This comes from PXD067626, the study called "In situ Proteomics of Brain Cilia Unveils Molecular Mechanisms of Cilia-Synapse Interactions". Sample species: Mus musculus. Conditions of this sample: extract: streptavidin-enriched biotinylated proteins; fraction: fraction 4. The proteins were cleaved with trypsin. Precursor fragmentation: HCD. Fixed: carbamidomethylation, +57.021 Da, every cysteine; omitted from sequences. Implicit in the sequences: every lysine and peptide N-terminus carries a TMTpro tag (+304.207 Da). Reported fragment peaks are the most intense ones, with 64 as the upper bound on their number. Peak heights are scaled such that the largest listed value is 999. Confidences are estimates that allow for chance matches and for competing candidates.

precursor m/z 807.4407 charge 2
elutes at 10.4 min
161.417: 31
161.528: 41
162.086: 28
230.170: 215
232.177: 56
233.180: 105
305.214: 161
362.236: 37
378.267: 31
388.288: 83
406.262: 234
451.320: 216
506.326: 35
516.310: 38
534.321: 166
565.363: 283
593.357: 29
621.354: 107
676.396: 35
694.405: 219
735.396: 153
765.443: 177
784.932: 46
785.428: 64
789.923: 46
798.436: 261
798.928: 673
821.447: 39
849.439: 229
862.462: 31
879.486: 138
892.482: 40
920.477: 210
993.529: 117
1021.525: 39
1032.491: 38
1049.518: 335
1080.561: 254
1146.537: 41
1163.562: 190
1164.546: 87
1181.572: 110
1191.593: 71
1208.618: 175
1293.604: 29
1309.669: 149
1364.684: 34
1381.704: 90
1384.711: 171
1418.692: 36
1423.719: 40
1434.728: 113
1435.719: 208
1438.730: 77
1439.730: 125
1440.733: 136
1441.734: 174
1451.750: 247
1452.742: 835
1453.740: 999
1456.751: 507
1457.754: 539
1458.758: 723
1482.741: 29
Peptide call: TQSNNAENK, probability 99%
Molecular formula: C54[13C]14H114N16[15N]4O24 | Mass error: +0.2 ppm | Intensity explained: 43% | Backbone bonds with an ion: 8 of 8 | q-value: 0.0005 | Organism: Mus musculus | Neutral mass: 1612.867 Da
Fragment ions:
- y(1) +K, 451.320
- y(2) +N, 565.363
- y(3) +E, 694.405
- y(4) +A, 765.443
- y(5) +N, 879.486
- y(6) +N, 993.529
- y(7) +S, 1080.561
- y(8) +Q, 1208.618
- b(1) +T, 406.262
- b(2) +Q, 534.321
- b(3) +S, 621.354
- b(4) +N, 735.396
- b(5) +N, 849.439
- b(6) +A, 920.477
- b(7) +E, 1049.518
- b(8) +N, 1163.562
- y(3)-H2O, 676.396
- y(5)-NH3, 862.462
- y(8)-NH3, 1191.593
- b(2)-H2O, 516.310
- b(7)-NH3, 1032.491
- b(8)-NH3, 1146.537
- a(1), 378.267
- a(2), 506.326
- a(3), 593.357
- a(5), 821.447
- a(6), 892.482
- a(7), 1021.525
- p-H2O++, 798.436
- p-NH3++, 798.928
- whole tag, 305.214